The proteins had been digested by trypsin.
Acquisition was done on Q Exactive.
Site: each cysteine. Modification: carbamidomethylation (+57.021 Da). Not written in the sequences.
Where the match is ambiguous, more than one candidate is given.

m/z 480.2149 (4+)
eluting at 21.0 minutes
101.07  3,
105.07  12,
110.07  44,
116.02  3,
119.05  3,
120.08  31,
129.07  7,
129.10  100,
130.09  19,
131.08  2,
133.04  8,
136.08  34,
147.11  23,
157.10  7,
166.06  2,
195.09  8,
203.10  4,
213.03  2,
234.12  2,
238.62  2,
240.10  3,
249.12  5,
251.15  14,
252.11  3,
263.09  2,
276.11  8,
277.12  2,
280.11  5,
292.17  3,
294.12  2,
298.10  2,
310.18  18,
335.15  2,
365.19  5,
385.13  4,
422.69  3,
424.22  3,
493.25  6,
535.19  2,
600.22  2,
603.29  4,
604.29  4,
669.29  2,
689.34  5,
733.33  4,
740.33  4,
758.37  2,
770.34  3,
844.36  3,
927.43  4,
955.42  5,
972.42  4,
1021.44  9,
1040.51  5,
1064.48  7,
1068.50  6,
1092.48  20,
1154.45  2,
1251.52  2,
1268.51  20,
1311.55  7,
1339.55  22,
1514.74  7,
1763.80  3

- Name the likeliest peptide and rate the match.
  LHNQQCFEQDGHNYK (99%)

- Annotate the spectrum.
  Q immonium: 101.07
H immonium: 110.07
F immonium: 120.08
y1-H2O: 129.10
y1-NH3: 130.09
C(cam) immonium: 133.04
Y immonium: 136.08
y1: 147.11
int. GH: 195.09
b4-NH3++: 238.62
int. FE-CO: 249.12
b2: 251.15
int. HN: 252.11
int. FE: 277.12
y2-H2O: 292.17
y2: 310.18
b3: 365.19
y7-NH3++: 422.69
y3: 424.22
b4: 493.25
b5-NH3: 604.29
y6: 733.33
y7-NH3: 844.36
y8-H2O: 972.42
b11-H2O: 1339.55

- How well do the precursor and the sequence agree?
  Theoretical m/z 480.2129; mass error +4.2 ppm.

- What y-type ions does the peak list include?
  y1, y2, y3 and y6.

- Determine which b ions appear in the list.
  b2, b3 and b4.

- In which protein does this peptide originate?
  Ig-like domain-containing protein (HMPREF9195_01375, A0AA87TGB8, Treponema medium), residues 488 to 502; it is shared, with other genes numbering 1.